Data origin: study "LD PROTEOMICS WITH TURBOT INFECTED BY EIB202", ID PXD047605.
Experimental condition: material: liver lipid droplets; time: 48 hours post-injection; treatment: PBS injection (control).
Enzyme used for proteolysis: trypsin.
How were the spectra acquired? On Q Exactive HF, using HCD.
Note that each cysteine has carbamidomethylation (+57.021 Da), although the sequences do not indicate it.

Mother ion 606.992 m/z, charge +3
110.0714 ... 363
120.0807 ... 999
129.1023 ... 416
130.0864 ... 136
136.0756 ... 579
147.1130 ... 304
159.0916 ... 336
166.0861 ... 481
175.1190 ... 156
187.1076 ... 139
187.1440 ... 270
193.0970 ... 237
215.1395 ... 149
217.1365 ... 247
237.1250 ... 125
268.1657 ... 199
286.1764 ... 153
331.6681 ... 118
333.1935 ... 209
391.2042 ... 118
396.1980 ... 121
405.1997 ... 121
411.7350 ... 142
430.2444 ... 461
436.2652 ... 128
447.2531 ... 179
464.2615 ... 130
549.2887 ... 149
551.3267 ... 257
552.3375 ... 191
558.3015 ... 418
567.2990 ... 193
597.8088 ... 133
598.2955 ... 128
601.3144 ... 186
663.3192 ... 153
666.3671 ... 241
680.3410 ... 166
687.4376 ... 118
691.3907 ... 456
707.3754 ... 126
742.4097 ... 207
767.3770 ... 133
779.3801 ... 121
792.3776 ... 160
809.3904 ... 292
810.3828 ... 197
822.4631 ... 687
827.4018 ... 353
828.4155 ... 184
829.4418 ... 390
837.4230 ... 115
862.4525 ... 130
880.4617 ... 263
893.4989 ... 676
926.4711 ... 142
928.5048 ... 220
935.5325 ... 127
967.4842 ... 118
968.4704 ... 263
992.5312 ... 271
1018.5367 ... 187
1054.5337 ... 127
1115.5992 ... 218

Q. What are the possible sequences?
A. QDVHLSFVAGVVHPWK (99%)

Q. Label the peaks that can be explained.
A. 110.07 (immonium H); 120.08 (immonium F); 129.10 (y1-H2O); 130.09 (y1-NH3); 147.11 (y1); 159.09 (immonium W); 331.67 (b6-H2O++); 333.19 (y2); 405.20 (b7-H2O++); 411.74 (y7++); 430.24 (y3); 447.25 (y8++); 567.30 (y4); 601.31 (parent-NH3+++); 666.37 (y5); 680.34 (b6); 809.39 (b7-H2O); 810.38 (b7-NH3); 822.46 (y7); 827.40 (b7); 828.42 (b15-NH3++); 893.50 (y8); 926.47 (b8); 1054.53 (b10)
Another precursor seems to contribute: VSVVSPEDILR (2+, m/z 607.34): 175.12 (y1); 187.11 (b2); 286.18 (b3); 742.41 (y6); 829.44 (y7); 928.50 (y8)